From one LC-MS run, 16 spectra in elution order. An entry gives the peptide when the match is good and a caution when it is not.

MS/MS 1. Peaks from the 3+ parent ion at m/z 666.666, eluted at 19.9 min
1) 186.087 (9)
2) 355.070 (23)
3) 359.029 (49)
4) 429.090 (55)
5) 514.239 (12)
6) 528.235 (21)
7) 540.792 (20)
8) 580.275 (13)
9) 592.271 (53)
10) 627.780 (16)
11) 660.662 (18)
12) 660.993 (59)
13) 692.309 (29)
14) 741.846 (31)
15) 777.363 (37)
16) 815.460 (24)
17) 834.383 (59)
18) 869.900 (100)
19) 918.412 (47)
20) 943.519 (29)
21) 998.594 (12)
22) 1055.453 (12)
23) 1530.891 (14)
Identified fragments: {"y8": 815.460, "y9": 943.519, "y10^2": 540.792, "b8": 918.412, "b9": 1055.453, "b9^2": 528.235, "b10^2": 592.271, "b11^2": 627.780, "b12^2": 692.309, "b13^2": 741.846, "b14^2": 777.363, "b15^2": 834.383, "b16^2": 869.900, "parent-H2O^3": 660.662, "parent-NH3^3": 660.993, "internal-AN": 186.087}
Proposed sequence: RVTGNC(cam)TQ(deam)HQAEVANAIK (favoured, 65%); or RVTGN(deam)C(cam)TQHQAEVANAIK (outside chance, 25%)

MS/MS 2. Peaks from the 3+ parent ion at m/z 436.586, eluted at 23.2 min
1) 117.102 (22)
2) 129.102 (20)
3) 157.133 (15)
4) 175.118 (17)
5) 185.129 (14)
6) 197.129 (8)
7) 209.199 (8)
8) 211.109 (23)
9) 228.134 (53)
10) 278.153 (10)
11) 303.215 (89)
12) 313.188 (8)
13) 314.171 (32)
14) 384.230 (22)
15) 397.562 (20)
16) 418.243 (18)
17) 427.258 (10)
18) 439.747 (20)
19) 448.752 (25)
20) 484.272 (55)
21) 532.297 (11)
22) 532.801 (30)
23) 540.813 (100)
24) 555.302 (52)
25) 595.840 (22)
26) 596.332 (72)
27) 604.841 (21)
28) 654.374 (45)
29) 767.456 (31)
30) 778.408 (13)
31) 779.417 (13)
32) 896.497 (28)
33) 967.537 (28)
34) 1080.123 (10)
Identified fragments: {"y1": 175.118, "y2": 303.215, "y3": 418.243, "y4": 555.302, "y4^2": 278.153, "y6": 767.456, "y6^2": 384.230, "y7": 896.497, "y7^2": 448.752, "y8": 967.537, "y8^2": 484.272, "y9^2": 540.813, "y10^2": 604.841, "b2": 228.134, "y7-H2O^2": 439.747, "y9-NH3^2": 532.297, "y10-H2O^2": 595.840, "y10-NH3^2": 596.332, "b2-NH3": 211.109, "parent^2": 654.374, "internal-LA-CO": 157.133, "internal-LA": 185.129, "internal-QLA": 313.188, "internal-LAQ(deam)": 314.171, "internal-LAQ(deam)L": 427.258}
Proposed sequence: VQLAQ(deam)LVHDKR (secure, 99%)
Bond coverage: 9 of 10

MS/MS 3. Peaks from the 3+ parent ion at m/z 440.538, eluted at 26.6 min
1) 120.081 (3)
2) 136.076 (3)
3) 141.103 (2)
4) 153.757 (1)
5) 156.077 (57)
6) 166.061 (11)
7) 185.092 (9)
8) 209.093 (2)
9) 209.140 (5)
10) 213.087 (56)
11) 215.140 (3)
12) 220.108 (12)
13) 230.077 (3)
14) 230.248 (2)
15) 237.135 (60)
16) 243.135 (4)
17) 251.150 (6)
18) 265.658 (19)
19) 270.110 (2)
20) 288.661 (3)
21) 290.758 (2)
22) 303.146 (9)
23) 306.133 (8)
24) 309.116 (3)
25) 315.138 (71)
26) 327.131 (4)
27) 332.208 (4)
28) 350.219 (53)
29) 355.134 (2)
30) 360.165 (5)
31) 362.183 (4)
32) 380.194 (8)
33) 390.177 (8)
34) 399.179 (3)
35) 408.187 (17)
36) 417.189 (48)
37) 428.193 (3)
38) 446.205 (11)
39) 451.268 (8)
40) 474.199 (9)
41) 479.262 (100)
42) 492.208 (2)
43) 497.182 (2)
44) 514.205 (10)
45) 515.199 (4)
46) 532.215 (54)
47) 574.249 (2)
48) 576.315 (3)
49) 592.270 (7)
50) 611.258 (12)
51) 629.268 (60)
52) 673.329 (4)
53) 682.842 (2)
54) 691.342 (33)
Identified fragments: {"y1": 156.077, "y2": 303.146, "y3": 360.165, "y4": 417.189, "y5": 532.215, "y6": 629.268, "y6^2": 315.138, "b2": 237.135, "b3": 350.219, "b4": 479.262, "b5": 576.315, "b5^2": 288.661, "b6": 691.342, "y4-H2O": 399.179, "y5-H2O": 514.205, "y6-H2O": 611.258, "y6-H2O^2": 306.133, "b3-H2O": 332.208, "b6-H2O": 673.329, "a2": 209.140, "a4": 451.268, "internal-PD-CO": 185.092, "internal-PD": 213.087, "internal-LE-CO": 215.140, "internal-DGG": 230.077, "internal-LE": 243.135, "internal-HL": 251.150, "internal-PDG": 270.110, "internal-PDGG": 327.131, "internal-HLE-H2O": 362.183, "internal-HLE": 380.194, "internal-PDGGF": 474.199, "Imm-F": 120.081}
Proposed sequence: VHLEPDPDGGFH (secure, 99%)
Bond coverage: 10 of 11

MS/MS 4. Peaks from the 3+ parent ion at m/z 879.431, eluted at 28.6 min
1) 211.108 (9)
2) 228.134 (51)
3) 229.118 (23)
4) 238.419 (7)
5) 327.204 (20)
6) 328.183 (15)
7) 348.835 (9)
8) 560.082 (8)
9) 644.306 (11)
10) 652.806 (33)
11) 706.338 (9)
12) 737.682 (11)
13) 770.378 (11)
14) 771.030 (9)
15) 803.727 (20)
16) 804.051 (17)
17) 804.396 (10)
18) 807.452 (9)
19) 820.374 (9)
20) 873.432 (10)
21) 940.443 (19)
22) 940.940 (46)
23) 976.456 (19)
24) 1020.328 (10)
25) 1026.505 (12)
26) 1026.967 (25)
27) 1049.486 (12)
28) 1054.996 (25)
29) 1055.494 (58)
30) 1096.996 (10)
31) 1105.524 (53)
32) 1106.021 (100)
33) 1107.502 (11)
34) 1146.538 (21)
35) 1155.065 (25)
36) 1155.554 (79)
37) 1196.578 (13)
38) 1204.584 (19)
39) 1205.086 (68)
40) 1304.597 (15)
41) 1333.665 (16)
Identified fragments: -
Proposed sequence: not identified

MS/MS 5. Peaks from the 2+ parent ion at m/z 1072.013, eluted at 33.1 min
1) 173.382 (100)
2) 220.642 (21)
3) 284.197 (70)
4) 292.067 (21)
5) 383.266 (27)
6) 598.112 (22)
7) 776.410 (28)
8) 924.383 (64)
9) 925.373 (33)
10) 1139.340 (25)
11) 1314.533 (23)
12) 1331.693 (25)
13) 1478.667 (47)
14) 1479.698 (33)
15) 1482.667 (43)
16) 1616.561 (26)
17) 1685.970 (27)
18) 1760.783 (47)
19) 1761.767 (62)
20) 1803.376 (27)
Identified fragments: {"y7": 776.410, "y13": 1482.667, "y15": 1760.783, "b3": 284.197, "b4": 383.266}
Proposed sequence: VAIVYDSNDFDQSQAETLK (uncertain, 60%)

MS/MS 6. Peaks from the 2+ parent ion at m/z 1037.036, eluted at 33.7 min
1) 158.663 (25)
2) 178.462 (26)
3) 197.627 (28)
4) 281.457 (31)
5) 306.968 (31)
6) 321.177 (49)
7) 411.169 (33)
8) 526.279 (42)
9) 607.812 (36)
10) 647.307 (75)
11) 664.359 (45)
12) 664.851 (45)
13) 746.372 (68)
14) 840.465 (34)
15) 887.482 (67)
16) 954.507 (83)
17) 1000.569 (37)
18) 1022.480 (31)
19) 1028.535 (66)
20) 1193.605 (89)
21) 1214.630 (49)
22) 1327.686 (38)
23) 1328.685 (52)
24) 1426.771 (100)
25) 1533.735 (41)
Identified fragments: {"y3": 321.177, "y5": 647.307, "y6": 746.372, "b7": 840.465, "b8": 954.507, "b9^2": 526.279, "b10": 1214.630, "b10^2": 607.812, "b11": 1327.686, "b11^2": 664.359, "b12": 1426.771, "parent-NH3^2": 1028.535, "b11 isotope": 1328.685}
Proposed sequence: RQEAILENPYIVYYSSK (probable, 90%)
Bond coverage: 7 of 16

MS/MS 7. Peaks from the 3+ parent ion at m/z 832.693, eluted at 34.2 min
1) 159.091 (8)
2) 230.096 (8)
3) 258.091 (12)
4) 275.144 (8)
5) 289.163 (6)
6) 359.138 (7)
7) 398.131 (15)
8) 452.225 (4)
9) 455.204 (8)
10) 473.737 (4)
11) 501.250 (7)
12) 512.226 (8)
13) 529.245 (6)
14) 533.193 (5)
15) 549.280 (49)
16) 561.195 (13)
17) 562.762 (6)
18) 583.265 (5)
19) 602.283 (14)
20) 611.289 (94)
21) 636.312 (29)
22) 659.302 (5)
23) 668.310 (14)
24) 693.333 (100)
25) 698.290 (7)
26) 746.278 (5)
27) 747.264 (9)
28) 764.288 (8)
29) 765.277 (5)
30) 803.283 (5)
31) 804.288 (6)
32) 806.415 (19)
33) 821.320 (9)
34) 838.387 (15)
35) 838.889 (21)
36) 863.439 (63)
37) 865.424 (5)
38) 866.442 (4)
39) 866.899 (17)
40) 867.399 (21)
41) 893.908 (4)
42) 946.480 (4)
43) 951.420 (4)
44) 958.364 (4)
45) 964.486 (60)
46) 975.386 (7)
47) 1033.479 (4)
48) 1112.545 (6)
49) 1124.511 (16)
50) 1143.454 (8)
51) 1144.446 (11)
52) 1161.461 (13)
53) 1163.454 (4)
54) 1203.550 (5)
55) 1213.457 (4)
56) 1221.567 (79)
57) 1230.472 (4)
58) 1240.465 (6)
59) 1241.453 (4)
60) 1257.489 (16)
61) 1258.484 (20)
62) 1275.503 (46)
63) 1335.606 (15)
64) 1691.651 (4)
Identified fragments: {"y3": 289.163, "y4": 452.225, "y5": 549.280, "y5^2": 275.144, "y6": 636.312, "y7": 693.333, "y8": 806.415, "y9": 863.439, "y10": 964.486, "y11": 1124.511, "y11^2": 562.762, "y12": 1221.567, "y12^2": 611.289, "y13": 1335.606, "y13^2": 668.310, "y16^2": 838.387, "y17^2": 866.899, "b8": 764.288, "b11": 975.386, "b12": 1161.461, "b13": 1275.503, "y10-H2O": 946.480, "y10-H2O^2": 473.737, "y12-H2O": 1203.550, "y12-H2O^2": 602.283, "y13-H2O^2": 659.302, "y18-NH3^2": 893.908, "y19-NH3^2": 951.420, "b5-NH3": 398.131, "b6-NH3": 561.195, "b8-H2O": 746.278, "b8-NH3": 747.264, "b9-NH3": 804.288, "b11-NH3": 958.364, "b12-H2O": 1143.454, "b13-H2O": 1257.489, "b13-NH3": 1258.484, "internal-PC(cam)-CO": 230.096, "internal-PC(cam)": 258.091, "internal-PC(cam)T": 359.138, "internal-PGWN": 455.204, "internal-PC(cam)TGL": 529.245, "Imm-W": 159.091, "y16^2 isotope": 838.889, "y17^2 isotope": 867.399}
Proposed sequence: GNN(deam)GAYDAGPGWNPC(cam)TGLGSPYGGR (favoured, 75%); or GN(deam)NGAYDAGPGWNPC(cam)TGLGSPYGGR (outside chance, 20%)

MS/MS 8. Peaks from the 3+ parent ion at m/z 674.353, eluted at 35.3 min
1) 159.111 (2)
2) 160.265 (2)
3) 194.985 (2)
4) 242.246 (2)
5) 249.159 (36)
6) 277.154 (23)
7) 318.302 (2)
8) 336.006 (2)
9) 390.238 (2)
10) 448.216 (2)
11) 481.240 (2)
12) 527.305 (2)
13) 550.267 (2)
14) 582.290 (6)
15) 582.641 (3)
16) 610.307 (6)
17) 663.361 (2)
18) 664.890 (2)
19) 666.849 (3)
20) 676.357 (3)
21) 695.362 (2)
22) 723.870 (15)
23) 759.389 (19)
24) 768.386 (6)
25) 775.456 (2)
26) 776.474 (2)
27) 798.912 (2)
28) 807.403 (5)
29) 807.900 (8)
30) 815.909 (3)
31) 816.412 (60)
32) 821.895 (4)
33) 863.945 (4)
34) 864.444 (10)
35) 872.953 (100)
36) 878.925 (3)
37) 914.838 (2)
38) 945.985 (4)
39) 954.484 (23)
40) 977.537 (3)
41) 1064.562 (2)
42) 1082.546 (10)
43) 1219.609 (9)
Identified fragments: {"y4": 481.240, "y5": 582.290, "y7": 768.386, "y11": 1082.546, "y12": 1219.609, "y12^2": 610.307, "y13^2": 666.849, "y14^2": 695.362, "y15^2": 723.870, "y16^2": 759.389, "y17^2": 816.412, "y18^2": 872.953, "y19^2": 954.484, "b2": 277.154, "b3": 390.238, "y8-NH3": 864.444, "y17-H2O^2": 807.403, "y17-NH3^2": 807.900, "y18-H2O^2": 863.945, "a2": 249.159}
Proposed sequence: LYINAGGIHGSGLSVTSGW(kyn)K (probable, 85%)
Bond coverage: 12 of 19

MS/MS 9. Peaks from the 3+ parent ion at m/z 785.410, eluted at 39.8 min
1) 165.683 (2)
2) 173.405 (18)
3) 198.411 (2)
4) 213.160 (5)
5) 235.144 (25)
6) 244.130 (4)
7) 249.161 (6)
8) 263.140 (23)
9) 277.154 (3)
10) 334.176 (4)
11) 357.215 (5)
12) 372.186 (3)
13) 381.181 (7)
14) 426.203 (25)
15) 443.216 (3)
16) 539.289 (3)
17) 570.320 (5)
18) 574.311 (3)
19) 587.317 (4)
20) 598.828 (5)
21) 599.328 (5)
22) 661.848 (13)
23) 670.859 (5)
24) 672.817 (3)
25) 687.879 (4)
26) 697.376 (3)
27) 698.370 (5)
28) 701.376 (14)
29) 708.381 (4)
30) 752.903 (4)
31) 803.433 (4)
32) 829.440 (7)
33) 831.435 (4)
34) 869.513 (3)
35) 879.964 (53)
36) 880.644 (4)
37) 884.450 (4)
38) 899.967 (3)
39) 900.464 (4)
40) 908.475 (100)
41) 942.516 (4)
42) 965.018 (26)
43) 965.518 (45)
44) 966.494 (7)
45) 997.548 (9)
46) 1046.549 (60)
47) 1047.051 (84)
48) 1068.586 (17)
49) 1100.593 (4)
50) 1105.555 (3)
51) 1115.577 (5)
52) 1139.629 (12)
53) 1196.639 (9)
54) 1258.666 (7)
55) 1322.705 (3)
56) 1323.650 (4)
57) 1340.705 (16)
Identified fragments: {"y12^2": 687.879, "y15^2": 831.435, "y16^2": 879.964, "y17^2": 908.475, "y18^2": 965.018, "y19^2": 1046.549, "b2": 263.140, "b3": 426.203, "b4": 539.289, "y17-NH3^2": 899.967, "a2": 235.144, "internal-VL": 213.160, "internal-YL-CO": 249.161, "internal-YL": 277.154, "internal-YLG": 334.176, "y17-NH3^2 isotope": 900.464, "y18^2 isotope": 965.518, "y19^2 isotope": 1047.051}
Proposed sequence: YVYLGPGTEIRPYTVLGDNAR (probable, 90%)
Bond coverage: 6 of 20

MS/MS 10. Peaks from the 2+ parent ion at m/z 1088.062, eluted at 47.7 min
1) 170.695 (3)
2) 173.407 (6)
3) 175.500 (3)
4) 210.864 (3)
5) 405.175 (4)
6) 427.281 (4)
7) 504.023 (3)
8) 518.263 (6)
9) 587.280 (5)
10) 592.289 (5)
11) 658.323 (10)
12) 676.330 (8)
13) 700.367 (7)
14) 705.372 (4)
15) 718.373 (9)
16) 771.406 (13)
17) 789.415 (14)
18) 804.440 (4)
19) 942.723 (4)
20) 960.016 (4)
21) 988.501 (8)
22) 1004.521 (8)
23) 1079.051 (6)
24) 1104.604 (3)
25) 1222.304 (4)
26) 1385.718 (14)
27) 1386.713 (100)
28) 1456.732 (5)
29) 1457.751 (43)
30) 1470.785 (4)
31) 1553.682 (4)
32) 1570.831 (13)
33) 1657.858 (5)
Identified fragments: {"y5": 592.289, "y6": 705.372, "y7": 804.440, "y9": 1004.521, "y13": 1386.713, "y14": 1457.751, "y15": 1570.831, "y16": 1657.858, "b5": 518.263, "b7": 718.373, "b8": 789.415, "b6-H2O": 587.280, "b7-H2O": 700.367, "b8-H2O": 771.406, "parent-H2O^2": 1079.051, "internal-SGPY": 405.175}
Proposed sequence: LSGPYSLAPN(deam)AVAEVIDTQTK (probable, 85%)
Bond coverage: 8 of 20

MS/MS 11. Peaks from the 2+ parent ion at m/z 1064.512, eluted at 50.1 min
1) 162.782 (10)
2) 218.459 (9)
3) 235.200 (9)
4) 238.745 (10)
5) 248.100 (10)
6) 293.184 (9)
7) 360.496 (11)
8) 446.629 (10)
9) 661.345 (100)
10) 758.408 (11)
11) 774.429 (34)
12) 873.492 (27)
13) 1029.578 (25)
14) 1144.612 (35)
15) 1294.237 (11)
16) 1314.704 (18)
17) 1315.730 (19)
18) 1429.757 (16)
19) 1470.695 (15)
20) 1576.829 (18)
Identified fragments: {"y7": 661.345, "y8": 774.429, "y9": 873.492, "y11": 1029.578, "y12": 1144.612, "y14": 1314.704, "y15": 1429.757, "y16": 1576.829}
Proposed sequence: MADSFFDGIDGVVIPGGFGAR (probable, 90%)
Bond coverage: 8 of 20

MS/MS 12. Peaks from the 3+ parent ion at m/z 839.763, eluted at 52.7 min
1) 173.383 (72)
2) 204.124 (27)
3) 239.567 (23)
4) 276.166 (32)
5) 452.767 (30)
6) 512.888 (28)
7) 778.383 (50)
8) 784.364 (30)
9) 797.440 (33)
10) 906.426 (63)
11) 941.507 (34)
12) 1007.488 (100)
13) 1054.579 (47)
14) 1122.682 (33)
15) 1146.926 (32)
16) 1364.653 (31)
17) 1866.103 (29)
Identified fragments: {"y2": 276.166, "y6": 778.383, "y7": 906.426, "y8": 1007.488, "y11": 1364.653, "b10": 941.507, "b11": 1054.579}
Proposed sequence: VVGTN(deam)GVVVDLVEDLTQEEMLTR (probable, 90%)
Bond coverage: 7 of 22

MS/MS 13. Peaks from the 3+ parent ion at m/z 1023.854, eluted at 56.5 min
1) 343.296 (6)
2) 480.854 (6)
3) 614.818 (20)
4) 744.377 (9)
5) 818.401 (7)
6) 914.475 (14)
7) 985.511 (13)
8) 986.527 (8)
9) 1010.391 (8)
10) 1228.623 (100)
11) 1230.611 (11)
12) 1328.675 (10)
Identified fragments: {"y7": 818.401, "y11": 1228.623, "y11^2": 614.818, "b6": 744.377, "b8": 914.475, "b9": 985.511}
Proposed sequence: AMLEWIGLAPSQEALMVPAEISQAVEER as its M+1 isotope (uncertain, 60%)

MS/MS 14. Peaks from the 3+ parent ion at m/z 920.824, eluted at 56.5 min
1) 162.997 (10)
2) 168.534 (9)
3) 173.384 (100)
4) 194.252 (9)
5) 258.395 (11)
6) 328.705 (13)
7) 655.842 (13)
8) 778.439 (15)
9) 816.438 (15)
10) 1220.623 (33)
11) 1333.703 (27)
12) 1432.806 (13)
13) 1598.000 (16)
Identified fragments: {"y6": 778.439, "y10": 1220.623, "y11": 1333.703, "y12": 1432.806, "b9": 816.438}
Proposed sequence: EVAFAGAGLPSAVSAVLNDNVLTFLQ(deam)R (uncertain, 50%)

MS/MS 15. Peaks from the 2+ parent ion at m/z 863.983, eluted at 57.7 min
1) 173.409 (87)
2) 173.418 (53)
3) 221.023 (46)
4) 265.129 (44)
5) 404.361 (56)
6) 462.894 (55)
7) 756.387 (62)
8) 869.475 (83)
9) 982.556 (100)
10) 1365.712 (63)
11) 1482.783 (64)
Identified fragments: {"b8": 756.387, "b9": 869.475, "b10": 982.556, "b15": 1482.783}
Proposed sequence: LAESGIGQLLSLGDQIL (probable, 85%)
Bond coverage: 4 of 16

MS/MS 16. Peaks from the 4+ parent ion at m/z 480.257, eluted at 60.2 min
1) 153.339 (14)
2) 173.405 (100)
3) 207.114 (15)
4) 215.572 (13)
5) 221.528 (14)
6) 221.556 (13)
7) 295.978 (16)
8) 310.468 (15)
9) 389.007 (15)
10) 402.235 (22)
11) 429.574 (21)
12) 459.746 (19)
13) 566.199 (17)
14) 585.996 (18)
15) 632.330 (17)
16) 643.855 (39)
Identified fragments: {"y8^2": 402.235, "y9^2": 459.746, "y13^2": 643.855, "y13^3": 429.574, "b5": 632.330, "a2": 207.114}
Proposed sequence: YAFHLPTVADAGKIEASK (uncertain, 60%)

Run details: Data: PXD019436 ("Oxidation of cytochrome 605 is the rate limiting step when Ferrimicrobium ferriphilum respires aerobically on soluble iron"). Biological source: Ferrimicrobium acidiphilum DSM 19497. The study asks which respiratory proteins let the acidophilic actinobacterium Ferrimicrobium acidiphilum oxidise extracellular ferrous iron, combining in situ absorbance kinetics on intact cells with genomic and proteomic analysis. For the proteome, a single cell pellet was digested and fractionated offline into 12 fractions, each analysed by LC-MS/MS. Conditions of this sample: strain: DSM 19497; material: cells. Proteolysis was carried out with trypsin. The mass spectrometer used was Orbitrap Fusion, with HCD as the fragmentation method.